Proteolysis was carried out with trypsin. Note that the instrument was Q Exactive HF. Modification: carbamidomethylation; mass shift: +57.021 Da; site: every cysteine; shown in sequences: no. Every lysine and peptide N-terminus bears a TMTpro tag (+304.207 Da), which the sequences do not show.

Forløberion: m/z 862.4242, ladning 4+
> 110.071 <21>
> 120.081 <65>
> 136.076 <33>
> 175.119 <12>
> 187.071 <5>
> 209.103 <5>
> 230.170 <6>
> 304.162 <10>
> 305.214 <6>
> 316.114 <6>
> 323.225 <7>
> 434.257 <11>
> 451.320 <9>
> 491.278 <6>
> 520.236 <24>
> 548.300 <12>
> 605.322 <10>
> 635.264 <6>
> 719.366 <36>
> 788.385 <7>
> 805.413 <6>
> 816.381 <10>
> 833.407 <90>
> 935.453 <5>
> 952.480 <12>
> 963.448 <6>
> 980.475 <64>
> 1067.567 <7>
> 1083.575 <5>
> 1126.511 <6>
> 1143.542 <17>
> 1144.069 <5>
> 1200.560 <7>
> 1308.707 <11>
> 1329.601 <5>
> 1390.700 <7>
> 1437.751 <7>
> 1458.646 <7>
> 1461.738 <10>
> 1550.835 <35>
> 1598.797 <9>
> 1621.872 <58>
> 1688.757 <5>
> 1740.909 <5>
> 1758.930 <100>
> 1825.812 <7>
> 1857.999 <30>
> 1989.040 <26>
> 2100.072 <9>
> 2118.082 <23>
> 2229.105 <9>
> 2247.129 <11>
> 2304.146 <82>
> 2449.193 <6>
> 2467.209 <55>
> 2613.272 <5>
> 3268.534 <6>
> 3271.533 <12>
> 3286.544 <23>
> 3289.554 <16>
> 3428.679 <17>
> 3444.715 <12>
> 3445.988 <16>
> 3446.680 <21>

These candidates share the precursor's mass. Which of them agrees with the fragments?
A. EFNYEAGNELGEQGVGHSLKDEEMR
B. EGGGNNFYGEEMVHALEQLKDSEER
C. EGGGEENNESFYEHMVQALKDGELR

The answer is B. Matched b and y ions stand at 2 for A, 29 for B and 5 for C.

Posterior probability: 99%
Labelled peaks: 1758.930 = y12; 833.407 = b6; 2304.146 = y17; 120.081 = immonium F; 980.475 = b7; 1621.872 = y11; 2467.209 = y18; 719.366 = b5; 1550.835 = y10; 136.076 = immonium Y; 1857.999 = y13; 1989.040 = y14; 520.236 = y4; 2118.082 = y15; 110.071 = immonium H; 3446.680 = prec; 1143.542 = b8; 175.119 = y1; 952.480 = a7; 548.300 = b3; 434.257 = b1; 2247.129 = y16; 1308.707 = y8; 605.322 = b4; 304.162 = y2; 816.381 = b6-NH3; 2100.072 = y15-H2O; 2229.105 = y16-H2O; 1200.560 = b9; 1458.646 = b11; 1437.751 = y9; 1067.567 = y6; 1825.812 = b14; 316.114 = int(GEE); 2449.193 = y18-H2O; 491.278 = b2; 963.448 = b7-NH3; 805.413 = a6; 1126.511 = b8-NH3; 635.264 = y5; 305.214 = tag ion; 1329.601 = b10; 1740.909 = y12-H2O; 209.103 = int(HA); 187.071 = int(GE); 1144.069 = y17-NH3^2+; 1688.757 = b13